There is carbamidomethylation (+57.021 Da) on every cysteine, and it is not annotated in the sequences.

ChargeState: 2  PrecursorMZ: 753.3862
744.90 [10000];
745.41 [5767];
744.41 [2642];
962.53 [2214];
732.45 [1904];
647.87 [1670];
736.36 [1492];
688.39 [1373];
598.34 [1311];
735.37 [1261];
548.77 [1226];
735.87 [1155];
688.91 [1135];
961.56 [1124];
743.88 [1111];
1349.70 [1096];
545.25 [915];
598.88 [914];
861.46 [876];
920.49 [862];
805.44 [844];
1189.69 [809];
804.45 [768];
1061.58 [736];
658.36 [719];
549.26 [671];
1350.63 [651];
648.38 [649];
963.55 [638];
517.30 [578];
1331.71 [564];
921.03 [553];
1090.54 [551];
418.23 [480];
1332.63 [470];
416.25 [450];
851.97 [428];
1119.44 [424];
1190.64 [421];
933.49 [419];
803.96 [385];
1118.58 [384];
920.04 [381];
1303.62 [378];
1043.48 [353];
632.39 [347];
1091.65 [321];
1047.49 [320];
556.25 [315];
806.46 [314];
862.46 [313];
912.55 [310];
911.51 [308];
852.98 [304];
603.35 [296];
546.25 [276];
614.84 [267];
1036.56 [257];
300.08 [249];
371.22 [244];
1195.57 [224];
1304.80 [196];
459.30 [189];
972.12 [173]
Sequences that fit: {"RCVELFQNANVR": 0.99}
Modifications: only the fixed ones
Theoretical neutral mass: 1504.7569 Da
Precursor mass error: +0.6 ppm
Matched intensity: 22%
Protein match: Uncharacterized protein (BAE27_01000, A0A1E7YRZ1)
Residues: 9-20
Precursor neutral mass: 1504.758 Da
Peak labels:
b2-NH3: 300.08
y3-NH3: 371.22
b3: 416.25
y4: 459.30
a4: 517.30
b4: 545.25
b4 M+1: 546.25
y5-NH3: 556.25
b5: 658.36
precursor-H2O²⁺: 744.41
b6: 805.44
b6 M+1: 806.46
b7: 933.49
y8: 961.56
b8: 1047.49
b9: 1118.58
y10: 1189.69
y10 M+1: 1190.64
y11: 1349.70
y11 M+1: 1350.63

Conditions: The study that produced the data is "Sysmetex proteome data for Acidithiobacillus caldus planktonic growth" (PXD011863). The analysed material came from Acidithiobacillus caldus. Part of a biomining project studying planktonic and mineral-attached (biofilm) cells of acidophilic bacteria during chalcopyrite bioleaching, alone or in combinations and inoculation orders. This dataset holds proteomes of planktonic Acidithiobacillus caldus cells. Cells pelleted, proteins acetone-precipitated, urea/thiourea dissolved, reduced, alkylated, digested with LysC and trypsin, STAGE-tip cleanup; nanoUPLC HSS T3 C18, 180 min gradient, LTQ Orbitrap Elite positive mode, CID ion-trap MS/MS. Recorded for this sample: material: planktonic cells. Enzyme used for proteolysis: trypsin. Note that the instrument was LTQ Orbitrap Elite. Fragment m/z values are accurate only to about 0.5.